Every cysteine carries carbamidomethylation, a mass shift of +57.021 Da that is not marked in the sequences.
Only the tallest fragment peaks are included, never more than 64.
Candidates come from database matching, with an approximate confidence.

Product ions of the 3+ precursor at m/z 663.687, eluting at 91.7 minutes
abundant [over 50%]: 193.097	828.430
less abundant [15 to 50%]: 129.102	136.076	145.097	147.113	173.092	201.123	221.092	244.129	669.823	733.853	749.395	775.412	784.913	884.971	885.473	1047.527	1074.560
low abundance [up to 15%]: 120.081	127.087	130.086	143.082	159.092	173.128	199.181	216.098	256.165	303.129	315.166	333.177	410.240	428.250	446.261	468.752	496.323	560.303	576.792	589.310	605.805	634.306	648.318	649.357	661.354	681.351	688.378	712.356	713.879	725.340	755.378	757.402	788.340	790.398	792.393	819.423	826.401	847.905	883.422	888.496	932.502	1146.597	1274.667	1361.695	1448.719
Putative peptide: TAAALLSSGAVDYCLHVLK (prob. 0.99)
PTMs: only the fixed ones
Bonds covered: 12 of 18
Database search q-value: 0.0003
Cleavage: one end was not made by the enzyme
Order not shown by the fragments: T1-A2, G9-A10, Y13-L15, H16-L18
Fragment assignments:
- 129.10: y1-H2O
- 130.09: y1-NH3
- 136.08: imm Y
- 145.10: a2
- 147.11: y1
- 173.09: b2
- 216.10: int(SGA)
- 244.13: b3
- 256.17: int(AAL)
- 303.13: int(SSGA)
- 315.17: b4
- 410.24: b5-H2O
- 428.25: b5
- 496.32: y4
- 681.35: y12 2+
- 932.50: y7
- 1047.53: y8
- 1146.60: y9
- 1274.67: y11
- 1361.70: y12
- 1448.72: y13

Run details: Peptides were produced with trypsin as the protease. The spectra come from Orbitrap Exploris 480, and fragmentation was by HCD.